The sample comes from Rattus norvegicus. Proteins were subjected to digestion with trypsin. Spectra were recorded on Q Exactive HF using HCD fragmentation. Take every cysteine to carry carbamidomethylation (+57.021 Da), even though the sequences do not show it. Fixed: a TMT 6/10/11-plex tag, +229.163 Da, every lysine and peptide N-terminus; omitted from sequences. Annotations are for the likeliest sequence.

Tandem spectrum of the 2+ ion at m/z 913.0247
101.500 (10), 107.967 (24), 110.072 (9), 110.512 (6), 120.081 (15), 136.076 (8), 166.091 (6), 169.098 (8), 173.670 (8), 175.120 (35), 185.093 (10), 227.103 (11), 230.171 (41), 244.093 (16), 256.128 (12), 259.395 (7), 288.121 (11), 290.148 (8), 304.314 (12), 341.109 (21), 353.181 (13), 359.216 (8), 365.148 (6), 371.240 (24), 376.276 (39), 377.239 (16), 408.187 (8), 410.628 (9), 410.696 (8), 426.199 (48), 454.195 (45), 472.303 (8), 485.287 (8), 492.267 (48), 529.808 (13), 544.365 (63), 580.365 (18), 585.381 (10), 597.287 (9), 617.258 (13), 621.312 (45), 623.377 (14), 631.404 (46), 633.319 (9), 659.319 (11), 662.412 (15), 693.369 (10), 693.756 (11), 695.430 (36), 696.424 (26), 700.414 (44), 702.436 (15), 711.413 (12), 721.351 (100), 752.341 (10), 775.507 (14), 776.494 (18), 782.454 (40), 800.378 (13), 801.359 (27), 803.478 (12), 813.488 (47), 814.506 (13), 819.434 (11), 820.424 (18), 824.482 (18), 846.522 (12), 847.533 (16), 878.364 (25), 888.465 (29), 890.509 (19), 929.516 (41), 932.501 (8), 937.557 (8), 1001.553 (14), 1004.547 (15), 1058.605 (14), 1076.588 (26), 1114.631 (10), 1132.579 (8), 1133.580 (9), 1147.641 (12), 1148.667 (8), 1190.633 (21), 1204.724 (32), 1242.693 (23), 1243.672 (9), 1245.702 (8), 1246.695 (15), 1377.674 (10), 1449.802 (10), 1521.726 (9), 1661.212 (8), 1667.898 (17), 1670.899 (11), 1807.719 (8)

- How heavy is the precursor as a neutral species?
  Taking the proton mass 1.00728 off the m/z and then multiplying by 2 gives 1824.035 Da.

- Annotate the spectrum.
  376.276 = y1, 580.365 = y3, 711.413 = y4, 824.482 = y5, 937.557 = y6, 1204.724 = y9, 377.239 = b1, 492.267 = b2, 621.312 = b3, 888.465 = b6, 1001.553 = b7, 1114.631 = b8, 120.081 = imm(F), 230.171 = tag ion

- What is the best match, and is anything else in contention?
  FDEPGLILMGFK (0.99)

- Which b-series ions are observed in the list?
  b1, b2, b3, b6, b7 and b8.

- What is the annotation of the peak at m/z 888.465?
  m/z 888.465 is assigned as b6, that is, the first 6 residues (FDEPGL), charge 1+.

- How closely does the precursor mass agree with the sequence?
  A theoretical m/z of 913.0203 puts the error at +4.8 ppm.

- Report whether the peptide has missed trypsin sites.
  None present.